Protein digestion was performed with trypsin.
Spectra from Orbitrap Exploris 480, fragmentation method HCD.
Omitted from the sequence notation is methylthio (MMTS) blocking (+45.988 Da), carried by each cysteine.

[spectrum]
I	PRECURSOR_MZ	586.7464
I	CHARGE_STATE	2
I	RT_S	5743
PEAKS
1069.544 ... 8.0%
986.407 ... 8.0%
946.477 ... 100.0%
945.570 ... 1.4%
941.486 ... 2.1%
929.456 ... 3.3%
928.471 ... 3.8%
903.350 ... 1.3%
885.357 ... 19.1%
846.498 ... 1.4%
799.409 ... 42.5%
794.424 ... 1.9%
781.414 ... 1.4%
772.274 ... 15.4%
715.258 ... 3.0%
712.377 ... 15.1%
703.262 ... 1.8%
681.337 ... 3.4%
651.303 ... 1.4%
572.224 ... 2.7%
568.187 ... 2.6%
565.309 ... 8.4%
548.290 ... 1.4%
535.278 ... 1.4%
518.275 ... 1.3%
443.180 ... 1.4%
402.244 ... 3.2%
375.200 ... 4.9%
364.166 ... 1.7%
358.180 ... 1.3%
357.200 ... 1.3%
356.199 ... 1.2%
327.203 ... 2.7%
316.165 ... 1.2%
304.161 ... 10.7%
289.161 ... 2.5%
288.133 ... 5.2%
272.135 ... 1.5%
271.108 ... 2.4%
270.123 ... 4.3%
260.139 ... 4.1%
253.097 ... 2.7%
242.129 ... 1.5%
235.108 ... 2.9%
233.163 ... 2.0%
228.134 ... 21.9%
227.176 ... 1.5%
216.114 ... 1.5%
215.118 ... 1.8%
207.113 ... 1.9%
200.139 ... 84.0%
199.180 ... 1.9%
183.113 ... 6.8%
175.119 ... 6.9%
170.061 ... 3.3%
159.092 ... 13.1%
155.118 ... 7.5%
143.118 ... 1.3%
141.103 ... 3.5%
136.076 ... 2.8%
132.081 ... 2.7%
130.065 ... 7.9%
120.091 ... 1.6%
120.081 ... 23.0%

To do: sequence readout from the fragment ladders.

The 2+ precursor at m/z 586.7464 corresponds to a neutral mass of 1171.478 Da.

y ladder (C-terminus first), start = water + proton (19.018):
y1 175.119: +156.101 = R
y2 304.161: +129.042 = E
y4 568.187: +264.026 = a gap that could be C(+45.99) + D
y5 715.258: +147.071 = F
y6 772.274: +57.016 = G
y7 885.357: +113.083 = L/I
y8 986.407: +101.050 = T
Last y ion to whole peptide (MH+): 186.08 = W

Putting the steps together: WTLGF[gap 264.026]ER. This is not a full sequence. I and L are not distinguished.

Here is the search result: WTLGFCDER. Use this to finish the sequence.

264.026 = C[Methylthio]D (calculated 264.024)
The peptide's calculated mass is 1171.479 Da.

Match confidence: 0.99
Peak labels: 120.081 [imm. F]; 159.092 [imm. W]; 175.119 [y1]; 260.139 [a2]; 270.123 [b2-H2O]; 288.133 [b2]; 304.161 [y2]; 443.180 [y7^2]; 568.187 [y4]; 715.258 [y5]; 772.274 [y6]; 885.357 [y7]; 986.407 [y8]